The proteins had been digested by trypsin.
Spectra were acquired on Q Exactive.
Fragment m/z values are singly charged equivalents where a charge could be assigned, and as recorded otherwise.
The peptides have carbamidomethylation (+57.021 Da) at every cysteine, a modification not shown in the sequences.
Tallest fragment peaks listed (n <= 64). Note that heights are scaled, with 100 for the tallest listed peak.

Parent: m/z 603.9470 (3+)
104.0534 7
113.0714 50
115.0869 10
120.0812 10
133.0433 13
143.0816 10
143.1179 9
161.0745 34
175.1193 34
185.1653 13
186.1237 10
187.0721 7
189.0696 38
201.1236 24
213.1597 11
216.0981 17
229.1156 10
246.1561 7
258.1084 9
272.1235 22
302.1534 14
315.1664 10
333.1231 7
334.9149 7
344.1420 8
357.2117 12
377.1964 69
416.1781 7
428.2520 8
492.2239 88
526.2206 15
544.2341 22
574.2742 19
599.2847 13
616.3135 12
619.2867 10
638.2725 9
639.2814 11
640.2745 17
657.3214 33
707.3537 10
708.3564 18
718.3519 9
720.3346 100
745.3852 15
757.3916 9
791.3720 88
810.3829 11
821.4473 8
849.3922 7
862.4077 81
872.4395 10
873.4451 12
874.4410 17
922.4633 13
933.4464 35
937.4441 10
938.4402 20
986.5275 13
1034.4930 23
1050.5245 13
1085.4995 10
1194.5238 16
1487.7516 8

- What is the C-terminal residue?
  Residue: arginine (R).

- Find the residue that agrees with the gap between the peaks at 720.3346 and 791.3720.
  The spacing comes out at 71.0374. That corresponds to alanine (A), residue mass 71.0371.

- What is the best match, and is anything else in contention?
  GMLTNVCTAAADIN(deam)MAR
Posterior probability: 99%

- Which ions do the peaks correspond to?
  y1 = 175.1193, y2 = 246.1561, y3 = 377.1964, y4 = 492.2239, y6 = 720.3346, y7 = 791.3720, y8 = 862.4077, y9 = 933.4464, y10 = 1034.4930, y11 = 1194.5238, b2 = 189.0696, b3 = 302.1534, b6 = 616.3135, b6-NH3 = 599.2847, a2 = 161.0745, internal AA-CO = 115.0869, internal AA = 143.0816, internal AD = 187.0721, internal TN = 216.0981, internal AAD = 258.1084, internal TNV = 315.1664, internal CTA = 333.1231, internal LTNV = 428.2520, immonium M = 104.0534, immonium C(cam) = 133.0433

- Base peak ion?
  The ion y6 accounts for m/z 720.3346: the last 6 residues (DINMAR), charge 1+.